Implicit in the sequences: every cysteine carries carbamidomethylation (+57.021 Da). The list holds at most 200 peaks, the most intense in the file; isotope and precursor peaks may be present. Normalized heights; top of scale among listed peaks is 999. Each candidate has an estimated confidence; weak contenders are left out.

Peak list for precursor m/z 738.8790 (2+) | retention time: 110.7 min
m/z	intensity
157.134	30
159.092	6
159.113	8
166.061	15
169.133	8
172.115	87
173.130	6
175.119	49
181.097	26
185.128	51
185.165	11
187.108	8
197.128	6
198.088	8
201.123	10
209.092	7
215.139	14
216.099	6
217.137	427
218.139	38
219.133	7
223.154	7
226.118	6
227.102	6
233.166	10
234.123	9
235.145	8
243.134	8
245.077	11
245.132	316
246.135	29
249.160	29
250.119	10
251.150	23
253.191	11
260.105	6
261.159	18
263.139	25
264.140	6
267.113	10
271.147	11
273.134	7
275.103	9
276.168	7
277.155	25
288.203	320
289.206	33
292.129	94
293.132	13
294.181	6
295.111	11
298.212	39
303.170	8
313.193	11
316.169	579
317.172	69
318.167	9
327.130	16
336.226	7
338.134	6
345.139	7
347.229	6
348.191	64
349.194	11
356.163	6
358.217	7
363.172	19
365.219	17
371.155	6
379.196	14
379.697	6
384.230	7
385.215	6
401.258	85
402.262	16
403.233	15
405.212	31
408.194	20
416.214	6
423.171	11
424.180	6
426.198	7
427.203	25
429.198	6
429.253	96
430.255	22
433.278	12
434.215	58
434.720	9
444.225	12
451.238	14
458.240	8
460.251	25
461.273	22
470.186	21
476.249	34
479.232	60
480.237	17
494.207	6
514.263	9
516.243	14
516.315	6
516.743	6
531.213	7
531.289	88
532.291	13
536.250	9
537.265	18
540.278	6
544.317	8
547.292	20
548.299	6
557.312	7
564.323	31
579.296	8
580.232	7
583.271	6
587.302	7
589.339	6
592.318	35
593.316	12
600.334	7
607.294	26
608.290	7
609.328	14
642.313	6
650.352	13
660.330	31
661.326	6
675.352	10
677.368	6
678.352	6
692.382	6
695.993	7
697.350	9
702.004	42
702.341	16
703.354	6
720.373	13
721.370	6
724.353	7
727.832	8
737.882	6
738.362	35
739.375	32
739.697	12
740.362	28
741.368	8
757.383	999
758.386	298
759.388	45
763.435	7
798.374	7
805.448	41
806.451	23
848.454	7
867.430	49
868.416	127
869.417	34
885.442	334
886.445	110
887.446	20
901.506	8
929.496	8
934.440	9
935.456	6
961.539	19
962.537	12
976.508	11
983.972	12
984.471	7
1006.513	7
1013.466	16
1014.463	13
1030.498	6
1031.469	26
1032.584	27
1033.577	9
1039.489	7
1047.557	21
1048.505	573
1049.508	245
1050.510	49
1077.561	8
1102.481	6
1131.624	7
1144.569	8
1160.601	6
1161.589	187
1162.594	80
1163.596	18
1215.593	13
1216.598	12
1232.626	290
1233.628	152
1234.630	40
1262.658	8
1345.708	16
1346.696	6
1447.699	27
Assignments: 175.119 [y1 +R], 288.203 [y2 +L], 403.233 [y3 +D], 460.251 [y4 +G], 531.289 [y5 +A], 660.330 [y6 +E], 757.383 [y7 +P], 379.196 [y7++], 885.442 [y8 +Q], 1048.505 [y9 +Y], 1161.589 [y10 +L], 1232.626 [y11 +A], 1345.708 [y12 +I], 245.132 [b2 +MI], 316.169 [b3 +A], 429.253 [b4 +L], 592.318 [b5 +Y], 720.373 [b6 +Q], 385.215 [y3-H2O], 514.263 [y5-NH3], 867.430 [y8-H2O], 868.416 [y8-NH3], 434.215 [y8-H2O++], 1030.498 [y9-H2O], 1031.469 [y9-NH3], 516.243 [y9-NH3++], 1144.569 [y10-NH3], 1215.593 [y11-NH3], 703.354 [b6-NH3], 217.137 [a2], 401.258 [a4], 564.323 [a5], 692.382 [a6], 157.134 [int(IA-CO)], 185.128 [int(IA)], 209.092 [int(PE-H2O)], 226.118 [int(QP)], 227.102 [int(PE)], 249.160 [int(LY-CO)], 277.155 [int(LY)], 292.129 [int(YQ)], 298.212 [int(IAL)], 348.191 [int(ALY)], 405.212 [int(LYQ)], 426.198 [int(QPEA)], 461.273 [int(IALY)], 470.186 [int(PEAGD)], 476.249 [int(ALYQ)], 583.271 [int(PEAGDL)], 218.139 [a2 13C], 246.135 [b2 13C], 289.206 [y2 13C], 293.132 [int(YQ) 13C], 317.172 [b3 13C], 349.194 [int(ALY) 13C], 379.697 [y7++ 13C], 402.262 [a4 13C], 430.255 [b4 13C], 434.720 [y8-H2O++ 13C], 516.743 [y9-NH3++ 13C], 532.291 [y5 13C], 593.316 [b5 13C], 758.386 [y7 13C], 759.388 [y7 13C2], 869.417 [y8-NH3 13C], 886.445 [y8 13C], 887.446 [y8 13C2], 1049.508 [y9 13C], 1050.510 [y9 13C2], 1162.594 [y10 13C], 1163.596 [y10 13C2], 1216.598 [y11-NH3 13C], 1233.628 [y11 13C], 1234.630 [y11 13C2]
Proposed peptide: MIALYQPEAGDLR
Match confidence: 99%
Modified residues: none | Intensity explained: 81% | Bond coverage: 12 of 12 | From protein: Phosphate-specific transport system accessory protein PhoU homolog (phoU, O67053) | Protein positions: 64-76 | Species: Aquifex aeolicus | Stretches of unproven order: none
Further peaks fit a co-eluting peptide: IHEDFKPGTDANEILGFGEK (3+, m/z 739.70): 251.150 [b2], 537.265 [y5], 650.352 [y6], 763.435 [y7], 1006.513 [y9], 1077.561 [y10], 1447.699 [y14]

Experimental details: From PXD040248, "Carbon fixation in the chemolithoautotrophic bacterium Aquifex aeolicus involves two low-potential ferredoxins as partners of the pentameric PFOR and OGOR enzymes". The sample was taken from Aquifex aeolicus. Sample conditions: strain: VF5; material: cells; medium: SME mineral medium with thiosulfate under H2/CO2; time: late exponential phase; extract: total protein extract (5% SDS), S-Trap digestion. Enzymatic digestion was performed using trypsin. Acquired on Q Exactive with HCD.